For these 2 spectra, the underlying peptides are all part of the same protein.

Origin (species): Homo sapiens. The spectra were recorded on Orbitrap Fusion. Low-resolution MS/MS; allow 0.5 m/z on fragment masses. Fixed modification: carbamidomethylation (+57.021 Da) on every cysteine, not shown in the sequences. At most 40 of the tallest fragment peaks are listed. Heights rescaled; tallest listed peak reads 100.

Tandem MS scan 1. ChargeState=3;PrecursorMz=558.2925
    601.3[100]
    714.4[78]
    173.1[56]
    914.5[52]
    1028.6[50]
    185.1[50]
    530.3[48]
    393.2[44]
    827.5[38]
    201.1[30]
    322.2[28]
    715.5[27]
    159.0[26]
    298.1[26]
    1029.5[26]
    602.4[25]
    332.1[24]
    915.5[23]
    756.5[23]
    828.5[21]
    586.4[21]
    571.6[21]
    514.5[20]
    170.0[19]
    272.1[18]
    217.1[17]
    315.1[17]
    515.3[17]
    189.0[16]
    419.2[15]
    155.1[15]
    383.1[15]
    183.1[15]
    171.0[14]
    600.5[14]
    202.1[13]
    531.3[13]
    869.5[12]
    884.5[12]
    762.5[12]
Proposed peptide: LSTDDLNSLIAHAHR(+10.01) (confidence 0.99)
Peak labels:
    601.3[100] "y5"
    714.4[78] "y6"
    173.1[56] "a2"
    914.5[52] "y8"
    1028.6[50] "y9"
    185.1[50] "y1"
    530.3[48] "y4"
    393.2[44] "y3"
    827.5[38] "y7"
    201.1[30] "b2"
    322.2[28] "y2"
    715.5[27] "y6 13C"
    159.0[26] "?"
    298.1[26] "?"
    1029.5[26] "y9 13C"
    602.4[25] "y5 13C"
    332.1[24] "?"
    915.5[23] "y8 13C"
    756.5[23] "?"
    828.5[21] "y7 13C"
    586.4[21] "?"
    571.6[21] "y10(2+)"
    514.5[20] "?"
    170.0[19] "?"
    272.1[18] "?"
    217.1[17] "?"
    315.1[17] "?"
    515.3[17] "?"
    189.0[16] "?"
    419.2[15] "?"
    155.1[15] "?"
    383.1[15] "?"
    183.1[15] "b2-H2O"
    171.0[14] "?"
    600.5[14] "?"
    202.1[13] "?"
    531.3[13] "y4 13C"
    869.5[12] "?"
    884.5[12] "?"
    762.5[12] "?"

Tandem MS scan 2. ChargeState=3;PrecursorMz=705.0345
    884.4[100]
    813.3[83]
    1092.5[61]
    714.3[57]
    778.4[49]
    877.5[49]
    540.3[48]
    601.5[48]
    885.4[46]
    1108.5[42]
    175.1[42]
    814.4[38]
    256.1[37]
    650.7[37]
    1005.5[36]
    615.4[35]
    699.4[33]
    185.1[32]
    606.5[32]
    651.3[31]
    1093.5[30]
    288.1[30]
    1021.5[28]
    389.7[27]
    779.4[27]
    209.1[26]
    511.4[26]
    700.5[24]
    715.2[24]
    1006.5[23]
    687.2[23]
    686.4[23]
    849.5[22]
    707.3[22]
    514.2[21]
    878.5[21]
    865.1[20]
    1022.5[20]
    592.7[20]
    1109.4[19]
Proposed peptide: LR(+10.01)GIEQAVQSHAVAEEEAR(+10.01) (confidence 0.99)
Peak labels:
    884.4[100] "y8"
    813.3[83] "y7"
    1092.5[61] "b10"
    714.3[57] "y6"
    778.4[49] "b7"
    877.5[49] "b8"
    540.3[48] "?"
    601.5[48] "?"
    885.4[46] "y8 13C"
    1108.5[42] "y10"
    175.1[42] "?"
    814.4[38] "y7 13C"
    256.1[37] "y2"
    650.7[37] "b12(2+)"
    1005.5[36] "b9"
    615.4[35] "b11(2+)"
    699.4[33] "?"
    185.1[32] "y1"
    606.5[32] "?"
    651.3[31] "?"
    1093.5[30] "b10 13C"
    288.1[30] "?"
    1021.5[28] "y9"
    389.7[27] "b7(2+)"
    779.4[27] "b7 13C"
    209.1[26] "?"
    511.4[26] "y9(2+)"
    700.5[24] "?"
    715.2[24] "y6 13C"
    1006.5[23] "b9 13C"
    687.2[23] "?"
    686.4[23] "?"
    849.5[22] "a8"
    707.3[22] "b6"
    514.2[21] "y4"
    878.5[21] "b8 13C"
    865.1[20] "b16(2+)"
    1022.5[20] "y9 13C"
    592.7[20] "?"
    1109.4[19] "y10 13C"

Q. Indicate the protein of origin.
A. MICOS complex subunit MIC60 (IMMT, Q16891).

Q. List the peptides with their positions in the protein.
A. LSTDDLNSLIAHAHR (396-410), LRGIEQAVQSHAVAEEEAR (546-564).

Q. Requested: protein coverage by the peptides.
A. 4% (34 of 758 residues).